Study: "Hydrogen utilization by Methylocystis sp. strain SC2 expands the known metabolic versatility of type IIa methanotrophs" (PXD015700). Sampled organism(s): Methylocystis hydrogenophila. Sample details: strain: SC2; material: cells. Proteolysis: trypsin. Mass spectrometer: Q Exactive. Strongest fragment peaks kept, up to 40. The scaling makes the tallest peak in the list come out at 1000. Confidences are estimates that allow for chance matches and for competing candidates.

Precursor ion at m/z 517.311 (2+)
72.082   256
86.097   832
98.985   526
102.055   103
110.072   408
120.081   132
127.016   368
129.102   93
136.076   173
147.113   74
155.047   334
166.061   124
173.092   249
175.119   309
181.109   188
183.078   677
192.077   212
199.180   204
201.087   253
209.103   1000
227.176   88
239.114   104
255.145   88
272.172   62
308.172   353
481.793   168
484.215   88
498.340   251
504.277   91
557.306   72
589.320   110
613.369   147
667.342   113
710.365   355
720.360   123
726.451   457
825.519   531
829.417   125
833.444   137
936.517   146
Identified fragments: {"y1": 175.119, "y2": 272.172, "y4": 498.340, "y5": 613.369, "y6": 726.451, "y7": 825.519, "y8^2": 481.793, "b2": 209.103, "b3": 308.172, "y2-17": 255.145, "a2": 181.109, "IL-28 internal": 199.180, "IL internal": 227.176, "imm V": 72.082, "imm L/I": 86.097, "imm H": 110.072}
First choice: AHVIDILPR
Conf.: near certain, 99%
Also possible: none
Theoretical neutral mass: 1032.6080 Da
Bond coverage: 7 of 8
Residues whose order the peaks leave open: none